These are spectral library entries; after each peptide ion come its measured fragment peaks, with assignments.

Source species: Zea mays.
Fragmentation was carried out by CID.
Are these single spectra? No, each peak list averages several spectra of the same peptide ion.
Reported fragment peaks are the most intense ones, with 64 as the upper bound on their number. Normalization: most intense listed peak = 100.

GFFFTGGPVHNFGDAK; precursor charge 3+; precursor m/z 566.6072
> 600.284 / 100
> 674.322 / 67 = y13(2+) isotope
> 673.818 / 54 = y13(2+)
> 549.763 / 49 = y11(2+)
> 747.351 / 49 = y14(2+)
> 352.159 / 26 = b3
> 651.299 / 25 = y6
> 788.357 / 25 = y7
> 295.141 / 23 = internal FF
> 1199.571 / 20 = y12
> 307.140 / 18
> 984.474 / 17 = y9
> 1098.517 / 15 = y11
> 492.744 / 14 = y9(2+)
> 757.354 / 14
> 537.262 / 14 = y5
> 982.431 / 13
> 881.373 / 13
> 267.147 / 13 = internal FF-CO
> 333.170 / 12 = y3
> 634.286 / 11
> 738.341 / 10 = y14-H2O(2+)
> 811.365 / 10 = b8
> 521.251 / 10 = y10(2+)
> 663.307 / 9
> 484.857 / 9
> 570.240 / 8
> 572.387 / 8
> 549.272 / 7
> 623.856 / 7
> 677.300 / 7
> 664.812 / 7 = y13-H2O(2+)
> 500.230 / 7
> 824.358 / 6
> 453.215 / 6
> 1041.505 / 6 = y10
> 578.247 / 6
> 1053.473 / 5
> 888.439 / 5
> 681.355 / 5
> 573.381 / 5
> 1131.502 / 5
> 205.090 / 5 = internal FG
> 768.352 / 4
> 1129.495 / 4
Match probability: 0.99

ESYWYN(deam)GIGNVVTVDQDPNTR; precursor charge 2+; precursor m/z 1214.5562
> 845.363 / 100 = y7
> 1045.478 / 66 = y9
> 487.254 / 55 = y4
> 1014.409 / 35 = b8
> 729.277 / 33 = b5
> 1206.036 / 33 = prec-NH3(2+)
> 1144.545 / 31 = y10
> 602.280 / 26 = y5
> 944.432 / 25 = y8
> 566.216 / 22 = b4
> 730.337 / 22 = y6
> 844.304 / 20 = b6
> 1205.536 / 19 = prec-H2O(2+)
> 1414.676 / 17 = y13
> 1024.975 / 16 = y18(2+)
> 931.936 / 14 = y17(2+)
> 901.326 / 13 = b7
> 1284.538 / 12 = b11
> 711.266 / 12 = b5-H2O
> 996.397 / 12 = b8-H2O
> 1383.607 / 11 = b12
> 380.139 / 11 = b3
> 701.281 / 11 = a5
> 548.205 / 10 = b4-H2O
> 538.222 / 9 = a4
> 986.414 / 9 = a8
> 1243.614 / 8 = y11
> 1106.505 / 8 = y19(2+)
> 1197.527 / 7
> 1071.429 / 7 = b9
> 362.128 / 7 = b3-H2O
> 883.315 / 7 = b7-H2O
> 1185.472 / 6 = b10
> 1584.743 / 6
> 1357.655 / 5 = y12
> 1267.527 / 5 = b11-H2O isotope
> 1266.528 / 5 = b11-H2O
Match probability: 0.99